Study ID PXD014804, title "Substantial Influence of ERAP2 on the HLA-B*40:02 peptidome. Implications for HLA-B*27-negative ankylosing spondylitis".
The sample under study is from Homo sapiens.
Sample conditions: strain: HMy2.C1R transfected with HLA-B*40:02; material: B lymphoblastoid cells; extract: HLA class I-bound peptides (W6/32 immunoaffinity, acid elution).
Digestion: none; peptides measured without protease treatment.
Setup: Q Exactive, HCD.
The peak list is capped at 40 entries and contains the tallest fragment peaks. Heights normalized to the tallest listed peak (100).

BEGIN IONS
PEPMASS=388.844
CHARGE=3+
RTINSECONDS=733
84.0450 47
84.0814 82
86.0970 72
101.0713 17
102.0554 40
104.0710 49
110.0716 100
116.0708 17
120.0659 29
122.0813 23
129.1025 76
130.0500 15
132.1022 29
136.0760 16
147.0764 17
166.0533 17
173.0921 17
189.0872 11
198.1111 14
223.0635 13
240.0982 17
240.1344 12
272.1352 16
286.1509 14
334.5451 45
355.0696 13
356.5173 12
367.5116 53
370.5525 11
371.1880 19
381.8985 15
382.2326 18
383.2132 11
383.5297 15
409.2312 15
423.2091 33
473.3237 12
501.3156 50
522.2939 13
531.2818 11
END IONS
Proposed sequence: HEVQM[+15.9949]DHRP
ID confidence: very low, 30%
Also possible: anything else, medium, 70%
Fragment annotation:
| m/z | ion |
|---|---|
| 110.0716 | immonium H |
| 367.5116 | precursor-CH4SO+++ |
| 84.0450 | immonium E-H2O |
| 102.0554 | immonium E |
| 101.0713 | immonium Q |
| 116.0708 | y1+ |
| 409.2312 | y3+ |